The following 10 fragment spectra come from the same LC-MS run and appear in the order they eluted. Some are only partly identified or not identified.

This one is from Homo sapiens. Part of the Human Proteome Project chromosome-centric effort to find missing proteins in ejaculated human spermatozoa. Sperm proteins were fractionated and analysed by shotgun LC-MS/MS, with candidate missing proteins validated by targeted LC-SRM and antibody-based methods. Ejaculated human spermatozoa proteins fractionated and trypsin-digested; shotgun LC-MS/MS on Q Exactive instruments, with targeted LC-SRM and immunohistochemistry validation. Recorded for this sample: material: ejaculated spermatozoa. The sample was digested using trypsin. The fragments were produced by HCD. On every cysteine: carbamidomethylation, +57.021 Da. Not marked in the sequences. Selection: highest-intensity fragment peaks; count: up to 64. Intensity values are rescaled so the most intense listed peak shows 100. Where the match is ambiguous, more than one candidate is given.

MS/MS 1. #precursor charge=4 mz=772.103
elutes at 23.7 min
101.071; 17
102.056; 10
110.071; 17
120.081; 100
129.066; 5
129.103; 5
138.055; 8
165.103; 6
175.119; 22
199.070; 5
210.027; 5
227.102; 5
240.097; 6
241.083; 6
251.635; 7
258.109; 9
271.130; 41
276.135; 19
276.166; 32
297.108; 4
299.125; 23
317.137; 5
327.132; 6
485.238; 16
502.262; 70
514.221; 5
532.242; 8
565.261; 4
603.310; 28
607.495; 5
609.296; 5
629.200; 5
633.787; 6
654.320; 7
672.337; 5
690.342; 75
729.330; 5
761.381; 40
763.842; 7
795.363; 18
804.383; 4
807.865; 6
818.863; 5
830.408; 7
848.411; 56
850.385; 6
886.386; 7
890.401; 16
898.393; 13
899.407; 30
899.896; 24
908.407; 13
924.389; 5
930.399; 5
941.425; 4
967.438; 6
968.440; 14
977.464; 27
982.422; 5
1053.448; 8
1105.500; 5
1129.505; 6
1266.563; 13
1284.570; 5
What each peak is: [(175.119, "y1"), (276.166, "y2"), (502.262, "y4"), (251.635, "y4++"), (603.310, "y5"), (690.342, "y6"), (761.381, "y7"), (848.411, "y8"), (317.137, "b2"), (1284.570, "b11"), (485.238, "y4-NH3"), (672.337, "y6-H2O"), (830.408, "y8-H2O"), (299.125, "b2-H2O"), (514.221, "b4-H2O"), (930.399, "b8-H2O"), (1129.505, "b10-H2O"), (1266.563, "b11-H2O"), (633.787, "b11-H2O++"), (763.842, "b13-H2O++"), (908.407, "b16-H2O++"), (227.102, "int. PE"), (240.097, "int. QE-H2O"), (258.109, "int. QE"), (276.135, "int. FQ"), (101.071, "imm Q"), (102.056, "imm E"), (110.071, "imm H"), (120.081, "imm F")]
Candidates, best first:
  [+42.0106]-HHSQSTEVQAHPYSTTFQESASTPETR	fairly high
Molecular formula: C130H193N39O49
Calculated monoisotopic mass: 3084.3809 Da
Matched intensity: 65%
Source protein: Tektin-4 (TEKT4, Q8WW24)

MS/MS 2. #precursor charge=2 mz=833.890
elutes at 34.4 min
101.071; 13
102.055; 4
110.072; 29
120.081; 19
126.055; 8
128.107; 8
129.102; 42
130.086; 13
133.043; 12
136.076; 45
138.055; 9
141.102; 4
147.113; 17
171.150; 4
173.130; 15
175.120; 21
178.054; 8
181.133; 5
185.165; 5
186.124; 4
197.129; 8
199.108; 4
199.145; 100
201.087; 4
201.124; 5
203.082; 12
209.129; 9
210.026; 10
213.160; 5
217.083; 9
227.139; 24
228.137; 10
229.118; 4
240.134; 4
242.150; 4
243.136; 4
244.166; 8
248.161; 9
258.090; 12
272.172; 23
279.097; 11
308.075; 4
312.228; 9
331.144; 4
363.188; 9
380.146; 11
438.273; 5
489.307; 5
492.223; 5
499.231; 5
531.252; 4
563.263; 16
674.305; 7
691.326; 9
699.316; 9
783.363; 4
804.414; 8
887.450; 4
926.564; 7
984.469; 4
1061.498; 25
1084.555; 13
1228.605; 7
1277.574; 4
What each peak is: [(147.113, "y1"), (363.188, "y3"), (492.223, "y4"), (563.263, "y5"), (691.326, "y6"), (804.414, "y7"), (1061.498, "y9"), (531.252, "y9++"), (1277.574, "y11"), (227.139, "b2"), (129.102, "y1-H2O"), (130.086, "y1-NH3"), (674.305, "y6-NH3"), (209.129, "b2-H2O"), (199.145, "a2"), (380.146, "int. YDT"), (499.231, "int. PCIQ"), (699.316, "int. PCIQAE"), (101.071, "imm Q"), (102.055, "imm E"), (133.043, "imm C(cam)"), (136.076, "imm Y")]
Candidates, best first:
  [+42.0106]-AIYDTPCIQAESEK	fairly high
Molecular formula: C71H111N17O27S
Calculated monoisotopic mass: 1665.7556 Da
Matched intensity: 53%
Source protein: 26S proteasome non-ATPase regulatory subunit 12 (PSMD12, O00232)

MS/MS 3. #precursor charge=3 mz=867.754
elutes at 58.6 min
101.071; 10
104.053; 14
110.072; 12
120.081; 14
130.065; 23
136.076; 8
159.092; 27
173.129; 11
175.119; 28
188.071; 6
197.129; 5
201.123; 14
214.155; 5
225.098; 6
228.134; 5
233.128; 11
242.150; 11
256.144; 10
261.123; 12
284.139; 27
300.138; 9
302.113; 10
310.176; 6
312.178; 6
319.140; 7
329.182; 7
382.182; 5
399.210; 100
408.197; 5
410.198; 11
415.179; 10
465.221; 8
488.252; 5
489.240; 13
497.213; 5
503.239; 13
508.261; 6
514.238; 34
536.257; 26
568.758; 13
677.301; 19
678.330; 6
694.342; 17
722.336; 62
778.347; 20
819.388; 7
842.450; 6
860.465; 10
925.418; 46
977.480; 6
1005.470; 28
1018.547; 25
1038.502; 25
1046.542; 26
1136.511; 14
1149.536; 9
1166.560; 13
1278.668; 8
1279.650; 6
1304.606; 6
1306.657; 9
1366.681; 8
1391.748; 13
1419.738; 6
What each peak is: [(175.119, "y1"), (312.178, "y2"), (399.210, "y3"), (514.238, "y4"), (677.301, "y5"), (778.347, "y6"), (925.418, "y7"), (1038.502, "y8"), (1166.560, "y9"), (1279.650, "y10"), (1366.681, "y11"), (408.197, "b4"), (465.221, "b5"), (536.257, "b6"), (722.336, "b7"), (819.388, "b8"), (410.198, "b8++"), (1005.470, "b9"), (503.239, "b9++"), (1136.511, "b10"), (568.758, "b10++"), (382.182, "y3-NH3"), (497.213, "y4-NH3"), (1149.536, "y9-NH3"), (1304.606, "b12-H2O"), (508.261, "a6"), (694.342, "a7"), (977.480, "a9"), (173.129, "int. SL-CO"), (201.123, "int. SL"), (214.155, "int. LQ-CO"), (225.098, "int. SH"), (242.150, "int. LQ"), (256.144, "int. WP-CO"), (284.139, "int. WP"), (329.182, "int. SLQ"), (415.179, "int. PWM"), (101.071, "imm Q"), (104.053, "imm M"), (110.072, "imm H"), (120.081, "imm F"), (136.076, "imm Y"), (159.092, "imm W")]
Candidates, best first:
  AAQHGAWPWMVSLQIFTYN[+0.9840]SHR	high
Molecular formula: C120H169N33O31S
Calculated monoisotopic mass: 2600.2383 Da
Matched intensity: 77%
Source protein: Acrosin (ACR, P10323)

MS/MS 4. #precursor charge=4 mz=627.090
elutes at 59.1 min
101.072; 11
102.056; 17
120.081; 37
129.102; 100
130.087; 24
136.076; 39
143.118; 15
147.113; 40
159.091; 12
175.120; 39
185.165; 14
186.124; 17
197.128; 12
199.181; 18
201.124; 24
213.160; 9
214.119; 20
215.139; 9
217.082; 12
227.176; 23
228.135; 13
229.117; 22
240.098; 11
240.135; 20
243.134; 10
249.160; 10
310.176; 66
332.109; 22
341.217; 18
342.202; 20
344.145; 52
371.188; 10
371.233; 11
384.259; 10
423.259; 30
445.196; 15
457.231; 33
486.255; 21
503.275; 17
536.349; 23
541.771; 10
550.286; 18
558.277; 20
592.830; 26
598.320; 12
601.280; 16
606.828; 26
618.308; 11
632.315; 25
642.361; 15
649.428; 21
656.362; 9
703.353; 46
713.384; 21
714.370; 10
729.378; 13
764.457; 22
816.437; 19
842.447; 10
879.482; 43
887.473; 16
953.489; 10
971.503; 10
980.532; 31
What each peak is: [(147.113, "y1"), (310.176, "y2"), (423.259, "y3"), (536.349, "y4"), (649.428, "y5"), (764.457, "y6"), (879.482, "y7"), (980.532, "y8"), (371.233, "b3"), (486.255, "b4"), (601.280, "b5"), (729.378, "b6"), (971.503, "b8"), (550.286, "b9++"), (606.828, "b10++"), (656.362, "b11++"), (129.102, "y1-H2O"), (130.087, "y1-NH3"), (240.135, "b2-H2O"), (953.489, "b8-H2O"), (541.771, "b9-NH3++"), (598.320, "b10-NH3++"), (332.109, "int. TDD"), (341.217, "int. QLV"), (342.202, "int. DLL"), (344.145, "int. LDD"), (445.196, "int. TDDL"), (457.231, "int. DDLL"), (101.072, "imm Q"), (102.056, "imm E"), (136.076, "imm Y")]
Candidates, best first:
  KELDDKLEQLVN[+0.9840]VTDDLLIYK	low
  KELDDKLEQLVNVTDDLLIYK picked at isotope +1	low
Either deamidation, or the instrument picked a heavier isotope.
Source protein: Tektin-1 (TEKT1, Q969V4)

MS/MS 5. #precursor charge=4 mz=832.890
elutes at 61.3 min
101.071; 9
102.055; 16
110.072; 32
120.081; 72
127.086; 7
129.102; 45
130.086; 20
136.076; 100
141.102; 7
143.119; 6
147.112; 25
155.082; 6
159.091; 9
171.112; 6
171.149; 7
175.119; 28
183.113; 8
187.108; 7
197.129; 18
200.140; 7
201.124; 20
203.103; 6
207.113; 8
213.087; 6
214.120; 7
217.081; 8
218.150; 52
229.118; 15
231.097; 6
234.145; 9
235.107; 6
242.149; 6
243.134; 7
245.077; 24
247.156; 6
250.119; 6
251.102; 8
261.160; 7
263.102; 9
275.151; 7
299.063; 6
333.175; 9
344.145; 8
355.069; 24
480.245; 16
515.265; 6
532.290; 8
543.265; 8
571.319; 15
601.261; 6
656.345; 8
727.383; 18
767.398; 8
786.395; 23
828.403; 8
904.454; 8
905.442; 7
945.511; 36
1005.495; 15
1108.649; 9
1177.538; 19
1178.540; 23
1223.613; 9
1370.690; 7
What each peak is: [(147.112, "y1"), (218.150, "y2"), (333.175, "y3"), (480.245, "y4"), (767.398, "y7"), (904.454, "y8"), (1005.495, "y9"), (1177.538, "y11"), (129.102, "y1-H2O"), (130.086, "y1-NH3"), (200.140, "y2-H2O"), (201.124, "y2-NH3"), (828.403, "p-H2O++++"), (143.119, "int. GI-CO"), (171.112, "int. GI"), (187.108, "int. VS"), (203.103, "int. TE-CO"), (207.113, "int. AY-CO"), (213.087, "int. TE-H2O"), (217.081, "int. TD"), (229.118, "int. EV"), (231.097, "int. TE"), (235.107, "int. AY"), (242.149, "int. AGI"), (245.077, "int. ED"), (261.160, "int. FL"), (263.102, "int. DF"), (344.145, "int. DEV"), (102.055, "imm E"), (110.072, "imm H"), (120.081, "imm F"), (136.076, "imm Y"), (1178.540, "y11 13C")]
Candidates, best first:
  [+42.0106]-GPMAGILAYTEDEVVSTDFLGDTHSSIFDAK	fairly high
Molecular formula: C147H222N34O52S
Calculated monoisotopic mass: 3327.5493 Da
Matched intensity: 65%
Source protein: Glyceraldehyde-3-phosphate dehydrogenase, testis-specific (GAPDHS, O14556)

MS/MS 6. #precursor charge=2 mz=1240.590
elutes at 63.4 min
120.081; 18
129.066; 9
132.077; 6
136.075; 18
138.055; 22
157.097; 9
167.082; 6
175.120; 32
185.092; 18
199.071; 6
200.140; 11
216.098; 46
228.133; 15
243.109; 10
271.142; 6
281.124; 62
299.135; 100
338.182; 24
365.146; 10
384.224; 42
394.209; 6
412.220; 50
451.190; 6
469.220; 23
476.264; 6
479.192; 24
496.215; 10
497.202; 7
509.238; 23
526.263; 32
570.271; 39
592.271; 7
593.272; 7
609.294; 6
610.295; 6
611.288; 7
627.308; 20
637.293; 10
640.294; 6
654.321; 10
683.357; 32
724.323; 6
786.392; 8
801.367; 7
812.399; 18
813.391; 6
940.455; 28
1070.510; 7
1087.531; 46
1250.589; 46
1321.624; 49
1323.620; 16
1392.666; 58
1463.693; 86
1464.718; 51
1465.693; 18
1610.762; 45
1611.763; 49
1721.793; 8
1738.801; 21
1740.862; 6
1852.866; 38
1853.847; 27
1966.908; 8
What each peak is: [(175.120, "y1"), (338.182, "y2"), (469.220, "y3"), (570.271, "y4"), (683.357, "y5"), (812.399, "y6"), (940.455, "y7"), (1250.589, "y9"), (1321.624, "y10"), (1463.693, "y12"), (1610.762, "y13"), (1738.801, "y14"), (1852.866, "y15"), (216.098, "b2"), (627.308, "b6"), (1087.531, "b10"), (1392.666, "b13"), (1721.793, "y14-NH3"), (199.071, "b2-NH3"), (496.215, "b5-H2O"), (497.202, "b5-NH3"), (609.294, "b6-H2O"), (724.323, "b7-NH3"), (157.097, "int. PS-CO"), (167.082, "int. PS-H2O"), (185.092, "int. PS"), (200.140, "int. NI-CO"), (228.133, "int. NI"), (243.109, "int. NQ"), (281.124, "int. NPS-H2O"), (299.135, "int. NPS"), (412.220, "int. PSNI"), (526.263, "int. PSNIN"), (654.321, "int. PSNINQ"), (120.081, "imm F"), (136.075, "imm Y"), (610.295, "b6-H2O 13C"), (1611.763, "y13 13C")]
Candidates, best first:
  TNPSNINQFAAAYFQELTMYR picked at isotope +1	fairly high
Molecular formula: C111H163N29O34S
Calculated monoisotopic mass: 2478.1638 Da
Matched intensity: 76%
Source protein: Calcium-binding tyrosine phosphorylation-regulated protein (CABYR, O75952)

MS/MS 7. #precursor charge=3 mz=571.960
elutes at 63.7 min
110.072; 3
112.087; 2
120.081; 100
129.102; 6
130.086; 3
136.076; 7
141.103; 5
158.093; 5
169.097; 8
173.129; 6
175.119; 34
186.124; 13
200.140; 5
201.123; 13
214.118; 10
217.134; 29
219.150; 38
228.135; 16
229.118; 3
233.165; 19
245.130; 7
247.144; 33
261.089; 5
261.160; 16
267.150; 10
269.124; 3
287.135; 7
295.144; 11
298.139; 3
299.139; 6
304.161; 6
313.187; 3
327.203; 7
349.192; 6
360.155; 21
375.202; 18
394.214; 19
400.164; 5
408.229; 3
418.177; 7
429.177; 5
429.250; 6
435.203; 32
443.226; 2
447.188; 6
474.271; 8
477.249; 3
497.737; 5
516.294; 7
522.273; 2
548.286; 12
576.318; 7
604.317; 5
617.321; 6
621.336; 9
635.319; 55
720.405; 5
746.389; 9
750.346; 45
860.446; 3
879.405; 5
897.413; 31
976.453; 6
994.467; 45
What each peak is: [(175.119, "y1"), (304.161, "y2"), (435.203, "y3"), (548.286, "y4"), (635.319, "y5"), (750.346, "y6"), (897.413, "y7"), (994.467, "y8"), (497.737, "y8++"), (247.144, "b2"), (394.214, "b3"), (621.336, "b5"), (720.405, "b6"), (158.093, "y1-NH3"), (287.135, "y2-NH3"), (418.177, "y3-NH3"), (879.405, "y7-H2O"), (976.453, "y8-H2O"), (604.317, "b5-NH3"), (219.150, "a2"), (173.129, "int. SI-CO"), (186.124, "int. NV-CO"), (200.140, "int. LN-CO"), (201.123, "int. SI"), (214.118, "int. NV"), (217.134, "int. PF-CO"), (228.135, "int. LN"), (233.165, "int. FL-CO"), (245.130, "int. PF"), (261.089, "int. ME"), (261.160, "int. FL"), (267.150, "int. FF-CO"), (295.144, "int. FF"), (327.203, "int. LNV"), (360.155, "int. PFD"), (375.202, "int. FLN"), (408.229, "int. FFL"), (447.188, "int. PFDS"), (474.271, "int. FLNV"), (522.273, "int. FFLN"), (112.087, "imm R-NH3"), (120.081, "imm F")]
Candidates, best first:
  VFFLNVPFDSIMER	high
Molecular formula: C81H120N18O21S
Calculated monoisotopic mass: 1712.8596 Da
Matched intensity: 87%
Source protein: Adenylate kinase 8 (AK8, Q96MA6)

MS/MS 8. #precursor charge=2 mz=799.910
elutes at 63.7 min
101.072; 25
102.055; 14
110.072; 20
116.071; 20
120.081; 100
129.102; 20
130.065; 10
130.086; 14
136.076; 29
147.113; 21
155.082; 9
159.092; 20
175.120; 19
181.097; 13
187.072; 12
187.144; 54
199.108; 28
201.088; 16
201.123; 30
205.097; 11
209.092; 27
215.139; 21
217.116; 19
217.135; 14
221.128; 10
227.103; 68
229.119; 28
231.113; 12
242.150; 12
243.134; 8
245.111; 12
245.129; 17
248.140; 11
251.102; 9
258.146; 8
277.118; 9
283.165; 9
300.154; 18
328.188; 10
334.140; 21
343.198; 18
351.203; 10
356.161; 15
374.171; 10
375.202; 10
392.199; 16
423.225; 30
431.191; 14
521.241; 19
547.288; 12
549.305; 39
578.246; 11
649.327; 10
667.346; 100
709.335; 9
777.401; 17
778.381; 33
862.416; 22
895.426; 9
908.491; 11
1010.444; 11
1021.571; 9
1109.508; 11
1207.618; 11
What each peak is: [(147.113, "y1"), (423.225, "y3"), (667.346, "y5"), (908.491, "y7"), (1021.571, "y8"), (245.111, "b2"), (578.246, "b5"), (129.102, "y1-H2O"), (130.086, "y1-NH3"), (258.146, "y2-H2O"), (777.401, "y6-H2O"), (778.381, "y6-NH3"), (227.103, "b2-H2O"), (374.171, "b3-H2O"), (431.191, "b4-H2O"), (116.071, "a1"), (217.116, "a2"), (187.072, "int. GE"), (205.097, "int. FG"), (215.139, "int. EL-CO"), (217.135, "int. PF-CO"), (242.150, "int. IQ"), (243.134, "int. EL"), (245.129, "int. PF"), (277.118, "int. FE"), (300.154, "int. GEL"), (334.140, "int. FGE"), (392.199, "int. PFF"), (521.241, "int. PFFE"), (101.072, "imm Q"), (102.055, "imm E"), (120.081, "imm F")]
Candidates, best first:
  [+42.0106]-TTFGELIQPFFEK	high
Molecular formula: C77H111N15O22
Calculated monoisotopic mass: 1597.8028 Da
Matched intensity: 57%
Source protein: Adenylate kinase 8 (AK8, Q96MA6)

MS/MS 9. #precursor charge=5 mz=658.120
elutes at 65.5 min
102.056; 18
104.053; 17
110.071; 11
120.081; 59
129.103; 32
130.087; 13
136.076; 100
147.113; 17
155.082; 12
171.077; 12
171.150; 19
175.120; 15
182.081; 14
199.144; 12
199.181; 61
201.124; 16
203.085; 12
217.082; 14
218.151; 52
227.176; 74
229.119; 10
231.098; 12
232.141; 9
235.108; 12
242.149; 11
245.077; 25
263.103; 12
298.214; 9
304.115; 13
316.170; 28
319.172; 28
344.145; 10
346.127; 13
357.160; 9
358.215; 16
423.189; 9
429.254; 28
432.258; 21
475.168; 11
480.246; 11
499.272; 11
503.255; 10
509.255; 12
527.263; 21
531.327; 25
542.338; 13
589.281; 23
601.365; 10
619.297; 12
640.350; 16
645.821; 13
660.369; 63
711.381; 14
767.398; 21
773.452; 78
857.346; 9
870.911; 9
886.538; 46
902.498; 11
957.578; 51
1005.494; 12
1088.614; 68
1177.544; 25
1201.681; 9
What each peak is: [(147.113, "y1"), (218.151, "y2"), (480.246, "y4"), (767.398, "y7"), (1005.494, "y9"), (503.255, "y9++"), (1177.544, "y11"), (589.281, "y11++"), (645.821, "y12++"), (870.911, "y16++"), (155.082, "b2"), (357.160, "b4"), (527.263, "b6"), (640.350, "b7"), (711.381, "b8"), (129.103, "y1-H2O"), (130.087, "y1-NH3"), (201.124, "y2-NH3"), (509.255, "b6-H2O"), (499.272, "a6"), (242.149, "int. AGI"), (298.214, "int. ILA"), (304.115, "int. STD"), (344.145, "int. DEV"), (346.127, "int. TED"), (475.168, "int. TEDE"), (102.056, "imm E"), (104.053, "imm M"), (110.071, "imm H"), (120.081, "imm F"), (136.076, "imm Y")]
Candidates, best first:
  GPMAGILAYTEDEVVSTDFLGDTHSSIFDAK	fairly high
Molecular formula: C145H220N34O51S
Calculated monoisotopic mass: 3285.5387 Da
Matched intensity: 43%
Source protein: Glyceraldehyde-3-phosphate dehydrogenase, testis-specific (GAPDHS, O14556)

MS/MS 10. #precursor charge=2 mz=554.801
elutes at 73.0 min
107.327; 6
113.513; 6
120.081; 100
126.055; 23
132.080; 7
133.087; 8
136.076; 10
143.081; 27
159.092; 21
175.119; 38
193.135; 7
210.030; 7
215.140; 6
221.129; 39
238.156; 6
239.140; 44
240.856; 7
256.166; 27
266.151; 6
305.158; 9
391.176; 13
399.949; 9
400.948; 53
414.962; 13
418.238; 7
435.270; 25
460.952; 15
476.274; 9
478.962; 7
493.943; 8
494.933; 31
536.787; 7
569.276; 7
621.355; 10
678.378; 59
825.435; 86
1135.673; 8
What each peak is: [(175.119, "y1"), (435.270, "y3"), (621.355, "y4"), (678.378, "y5"), (825.435, "y6"), (305.158, "y2-NH3"), (418.238, "y3-NH3"), (266.151, "b2-H2O"), (143.081, "a1"), (256.166, "a2"), (391.176, "int. FGW"), (120.081, "imm F"), (159.092, "imm W")]
Candidates, best first:
  [+42.0106]-QLFGWLFR	high
Molecular formula: C56H77N13O11
Calculated monoisotopic mass: 1107.5866 Da
Matched intensity: 55%
Source protein: Probable C-mannosyltransferase DPY19L2 (DPY19L2, Q6NUT2)